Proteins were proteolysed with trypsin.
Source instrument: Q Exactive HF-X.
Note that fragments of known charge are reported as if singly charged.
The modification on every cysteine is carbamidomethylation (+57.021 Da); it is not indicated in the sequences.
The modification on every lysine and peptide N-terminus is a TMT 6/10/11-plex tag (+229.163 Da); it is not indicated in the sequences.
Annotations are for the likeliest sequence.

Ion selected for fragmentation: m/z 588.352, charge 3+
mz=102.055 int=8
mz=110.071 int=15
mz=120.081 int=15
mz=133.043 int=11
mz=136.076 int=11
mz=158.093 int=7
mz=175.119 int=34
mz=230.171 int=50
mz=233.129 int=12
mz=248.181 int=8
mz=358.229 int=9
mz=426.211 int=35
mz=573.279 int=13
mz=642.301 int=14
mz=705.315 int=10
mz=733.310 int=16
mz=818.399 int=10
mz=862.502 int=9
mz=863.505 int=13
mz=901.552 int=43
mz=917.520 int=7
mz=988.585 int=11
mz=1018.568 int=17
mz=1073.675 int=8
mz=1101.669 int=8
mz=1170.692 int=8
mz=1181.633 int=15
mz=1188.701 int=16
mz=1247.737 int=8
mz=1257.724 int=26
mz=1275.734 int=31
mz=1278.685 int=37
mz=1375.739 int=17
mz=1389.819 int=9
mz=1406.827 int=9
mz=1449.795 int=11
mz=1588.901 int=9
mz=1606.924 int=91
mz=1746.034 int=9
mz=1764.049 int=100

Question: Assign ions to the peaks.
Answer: y1 +R 175.119 | y8 862.502 | b1 +Q 358.229 | b4 +KAD 901.552 | b5 +S 988.585 | b6 +L 1101.669 | b7 +S 1188.701 | b8 +S 1275.734 | y1-17 158.093 | b7-18 1170.692 | b8-18 1257.724 | a6 1073.675 | a8 1247.737 | cleaved tag 230.171

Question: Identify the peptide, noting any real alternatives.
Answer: QKADSLSSLVTR
Confidence: 0.99

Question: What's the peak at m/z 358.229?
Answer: The peak at m/z 358.229 is b1: the first residue (Q), charge 1+.

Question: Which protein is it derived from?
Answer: Laminin subunit gamma-2 (LAMC2, Q13753), residues 876 to 887.

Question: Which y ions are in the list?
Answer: y1 and y8.